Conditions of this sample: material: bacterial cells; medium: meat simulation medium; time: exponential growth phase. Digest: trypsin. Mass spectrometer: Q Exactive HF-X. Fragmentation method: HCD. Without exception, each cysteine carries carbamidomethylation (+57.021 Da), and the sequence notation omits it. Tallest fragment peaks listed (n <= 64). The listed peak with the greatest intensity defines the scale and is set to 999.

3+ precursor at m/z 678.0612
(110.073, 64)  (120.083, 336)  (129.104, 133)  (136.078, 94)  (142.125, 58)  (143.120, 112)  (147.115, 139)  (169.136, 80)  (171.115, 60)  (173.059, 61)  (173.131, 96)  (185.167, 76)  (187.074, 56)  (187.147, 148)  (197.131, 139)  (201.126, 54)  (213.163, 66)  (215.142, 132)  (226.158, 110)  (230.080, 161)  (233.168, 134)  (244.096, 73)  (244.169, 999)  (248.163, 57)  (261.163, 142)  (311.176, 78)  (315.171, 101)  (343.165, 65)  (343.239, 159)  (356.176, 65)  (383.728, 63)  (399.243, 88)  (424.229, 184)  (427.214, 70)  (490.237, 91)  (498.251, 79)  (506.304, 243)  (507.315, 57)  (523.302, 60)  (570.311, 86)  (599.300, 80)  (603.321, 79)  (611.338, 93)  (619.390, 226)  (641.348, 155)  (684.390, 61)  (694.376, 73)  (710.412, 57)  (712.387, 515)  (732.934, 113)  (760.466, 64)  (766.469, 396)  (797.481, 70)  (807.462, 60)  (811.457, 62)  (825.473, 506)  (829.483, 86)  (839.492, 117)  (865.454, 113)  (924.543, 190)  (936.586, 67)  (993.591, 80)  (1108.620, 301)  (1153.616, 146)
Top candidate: LTAFHAALVN(+0.98)GGLFIYVPK
Confidence: near certain, 98%
Close rivals: nothing close
Mods: deamidation on N10
Chemical formula: C99H150N22O24
Precursor error: +20.9 ppm
Explained intensity: 73%
Observed mass: 2031.162 Da
Residues whose order the peaks leave open: L1-T2, A3-H5, L13-F14
Identified fragments:
m/z 244.169: y2
m/z 712.387: b7
m/z 825.473: b8
m/z 120.083: imm(F)
m/z 1108.620: y10
m/z 506.304: y4
m/z 619.390: y5
m/z 924.543: b9
m/z 424.229: internal FIY
m/z 230.080: internal N(+0.98)GG
m/z 343.239: y3
m/z 641.348: b6
m/z 187.147: a2
m/z 1153.616: b12
m/z 261.163: internal LF
m/z 147.115: y1
m/z 197.131: b2-H2O
m/z 233.168: internal LF-CO
m/z 129.104: y1-H2O
m/z 215.142: b2
m/z 143.120: internal GL-CO
m/z 226.158: y2-H2O
m/z 136.078: imm(Y)
m/z 570.311: b5
m/z 993.591: y9
m/z 185.167: internal LV-CO
m/z 694.376: b7-H2O
m/z 797.481: a8
m/z 427.214: internal AFHA
m/z 213.163: internal LV
m/z 343.165: internal N(+0.98)GGL
m/z 356.176: internal AFH
m/z 110.073: imm(H)
m/z 684.390: a7
m/z 173.059: internal N(+0.98)G
m/z 171.115: internal GL
m/z 807.462: b8-H2O
m/z 523.302: internal FIYV